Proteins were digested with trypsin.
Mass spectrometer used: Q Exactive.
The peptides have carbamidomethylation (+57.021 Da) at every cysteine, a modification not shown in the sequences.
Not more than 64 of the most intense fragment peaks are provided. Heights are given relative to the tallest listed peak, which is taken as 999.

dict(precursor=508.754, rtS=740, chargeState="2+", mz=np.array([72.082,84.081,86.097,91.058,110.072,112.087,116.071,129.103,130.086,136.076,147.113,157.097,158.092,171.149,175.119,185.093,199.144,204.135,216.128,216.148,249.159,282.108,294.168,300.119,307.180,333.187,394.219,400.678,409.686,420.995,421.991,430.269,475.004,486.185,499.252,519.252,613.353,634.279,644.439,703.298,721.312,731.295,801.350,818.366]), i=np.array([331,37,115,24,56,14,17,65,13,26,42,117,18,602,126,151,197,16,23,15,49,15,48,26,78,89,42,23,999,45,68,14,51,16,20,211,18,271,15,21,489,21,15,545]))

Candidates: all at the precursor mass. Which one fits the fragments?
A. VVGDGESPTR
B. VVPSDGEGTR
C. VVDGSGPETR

Answer: B, VVPSDGEGTR. Per candidate, the matched b and y ions number 4 for A, 8 for B and 4 for C.

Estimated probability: 99%
Identified fragments: 72.082 imm. V; 112.087 imm. R-17; 157.097 internal PS-28; 158.092 y1-17; 171.149 a2; 175.119 y1; 185.093 internal PS; 199.144 b2; 282.108 internal PSD-18; 300.119 internal PSD; 333.187 y3; 400.678 y8-18^2; 409.686 y8^2; 486.185 internal PSDGE; 519.252 y5; 634.279 y6; 703.298 y7-18; 721.312 y7; 818.366 y8